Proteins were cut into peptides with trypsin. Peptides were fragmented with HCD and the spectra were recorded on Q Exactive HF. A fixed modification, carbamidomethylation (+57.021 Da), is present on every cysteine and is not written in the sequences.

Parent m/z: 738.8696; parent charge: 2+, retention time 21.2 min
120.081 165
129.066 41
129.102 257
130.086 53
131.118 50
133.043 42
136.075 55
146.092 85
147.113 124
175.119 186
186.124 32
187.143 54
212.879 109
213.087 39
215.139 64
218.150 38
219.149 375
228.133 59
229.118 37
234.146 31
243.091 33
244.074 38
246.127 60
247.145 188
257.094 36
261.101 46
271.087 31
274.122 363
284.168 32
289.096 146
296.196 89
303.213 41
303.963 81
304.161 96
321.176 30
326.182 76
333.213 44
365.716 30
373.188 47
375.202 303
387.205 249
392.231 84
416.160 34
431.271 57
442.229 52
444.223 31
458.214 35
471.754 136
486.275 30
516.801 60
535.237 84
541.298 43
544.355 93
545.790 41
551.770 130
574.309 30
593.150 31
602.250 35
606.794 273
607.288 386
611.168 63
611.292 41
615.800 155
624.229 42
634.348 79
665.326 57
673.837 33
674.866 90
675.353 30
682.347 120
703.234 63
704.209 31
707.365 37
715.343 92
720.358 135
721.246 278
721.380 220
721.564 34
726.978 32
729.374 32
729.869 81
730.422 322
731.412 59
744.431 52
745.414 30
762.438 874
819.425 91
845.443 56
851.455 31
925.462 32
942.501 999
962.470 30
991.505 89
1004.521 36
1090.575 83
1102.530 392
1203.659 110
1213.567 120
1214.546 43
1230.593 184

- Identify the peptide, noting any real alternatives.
  FVQCPDGELQKR
Conf.: 0.99

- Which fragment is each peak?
  120.081 is imm F, 133.043 is imm C(cam), 175.119 is y1, 213.087 is int PD, 219.149 is a2, 228.133 is int VQ, 247.145 is b2, 261.101 is int QC-CO, 289.096 is int QC, 303.213 is y2, 365.716 is y6++, 375.202 is b3, 431.271 is y3, 471.754 is y8++, 535.237 is b4, 544.355 is y4, 551.770 is y9++, 606.794 is y10-H2O++, 607.288 is y10-NH3++, 615.800 is y10++, 665.326 is y11++, 729.869 is precursor-H2O++, 730.422 is y6, 845.443 is y7, 925.462 is y8-NH3, 942.501 is y8, 1102.530 is y9, 1213.567 is y10-NH3, 1230.593 is y10
Probable second peptide in the scan: ICLVNDPRPQHK/2 at m/z 738.89, with 147.113 is y1, 274.122 is b2, 387.205 is b3, 486.275 is b4, 715.343 is b6, 762.438 is y6, 991.505 is y8, 1090.575 is y9, 1203.659 is y10